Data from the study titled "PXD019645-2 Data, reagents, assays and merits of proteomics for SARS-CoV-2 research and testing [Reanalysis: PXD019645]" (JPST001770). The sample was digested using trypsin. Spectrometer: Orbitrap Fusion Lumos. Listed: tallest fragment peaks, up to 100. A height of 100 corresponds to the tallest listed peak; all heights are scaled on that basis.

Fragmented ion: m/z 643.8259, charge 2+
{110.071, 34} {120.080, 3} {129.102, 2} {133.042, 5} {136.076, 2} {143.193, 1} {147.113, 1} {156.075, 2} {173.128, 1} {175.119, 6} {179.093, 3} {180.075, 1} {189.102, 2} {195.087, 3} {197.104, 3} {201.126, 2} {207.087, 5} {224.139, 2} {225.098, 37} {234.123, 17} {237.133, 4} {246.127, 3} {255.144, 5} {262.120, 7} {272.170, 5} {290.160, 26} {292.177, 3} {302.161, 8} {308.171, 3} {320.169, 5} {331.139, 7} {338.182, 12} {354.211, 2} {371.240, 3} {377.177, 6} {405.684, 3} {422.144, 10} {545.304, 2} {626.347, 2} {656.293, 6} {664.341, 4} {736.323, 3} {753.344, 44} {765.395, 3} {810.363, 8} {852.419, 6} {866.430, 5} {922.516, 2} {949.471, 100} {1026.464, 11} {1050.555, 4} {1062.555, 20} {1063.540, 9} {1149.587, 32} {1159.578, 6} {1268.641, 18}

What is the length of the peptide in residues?
The peptide has 12 residues.

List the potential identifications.
HSLPSTFASSPR
Posterior probability: 99%

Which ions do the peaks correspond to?
175.119 y1 | 272.170 y2 | 664.341 y6 | 852.419 y8 | 949.471 y9 | 1062.555 y10 | 1149.587 y11 | 225.098 b2 | 338.182 b3 | 255.144 y2-NH3 | 207.087 b2-H2O | 320.169 b3-H2O | 197.104 a2 | 110.071 Imm-H | 120.080 Imm-F

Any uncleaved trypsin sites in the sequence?
None were missed.

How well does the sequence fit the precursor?
By calculation the m/z is 643.8280, which means an error of -3.3 ppm.

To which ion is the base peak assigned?
At m/z 949.471 the ion is y9, which denotes the last 9 residues (PSTFASSPR), charge 1+.